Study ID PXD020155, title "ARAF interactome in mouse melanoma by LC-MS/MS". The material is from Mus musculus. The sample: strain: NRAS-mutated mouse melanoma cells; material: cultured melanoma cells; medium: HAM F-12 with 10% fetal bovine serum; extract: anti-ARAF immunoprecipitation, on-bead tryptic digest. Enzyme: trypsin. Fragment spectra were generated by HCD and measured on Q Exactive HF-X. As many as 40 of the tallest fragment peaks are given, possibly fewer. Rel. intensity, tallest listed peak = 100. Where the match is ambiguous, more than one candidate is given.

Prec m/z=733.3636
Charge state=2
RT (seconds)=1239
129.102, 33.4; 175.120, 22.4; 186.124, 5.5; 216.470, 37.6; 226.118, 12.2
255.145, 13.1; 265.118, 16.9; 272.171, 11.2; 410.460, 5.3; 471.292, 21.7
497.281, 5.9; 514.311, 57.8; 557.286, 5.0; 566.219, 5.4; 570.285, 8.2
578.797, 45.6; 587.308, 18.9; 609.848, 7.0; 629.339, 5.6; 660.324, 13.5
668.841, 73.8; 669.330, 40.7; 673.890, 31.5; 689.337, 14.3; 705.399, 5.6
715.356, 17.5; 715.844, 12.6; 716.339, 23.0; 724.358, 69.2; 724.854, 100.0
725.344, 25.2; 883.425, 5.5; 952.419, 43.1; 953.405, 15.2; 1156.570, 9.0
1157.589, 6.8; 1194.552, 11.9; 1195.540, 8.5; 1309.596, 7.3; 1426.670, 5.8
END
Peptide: EYPQYRDNKPR - 0.99
Formula: C64H96N20O20
Calculated mass: 1464.7110 Da
Explained intensity: 60%
Backbone bonds with an ion: 6 of 10
Measured neutral mass: 1464.713 Da
Order not fixed by the main ion series: P3-R6, N8-K9
Assigned peaks:
724.854	precursor-NH3++
668.841	y10++
724.358	precursor-H2O++
514.311	y4
578.797	y9-NH3++
952.419	b7
175.120	y1
587.308	y9++
265.118	a2
660.324	y10-NH3++
255.145	y2-NH3
226.118	int. PQ
1194.552	b9
272.171	y2
1156.570	y9-NH3
497.281	y4-NH3
629.339	y5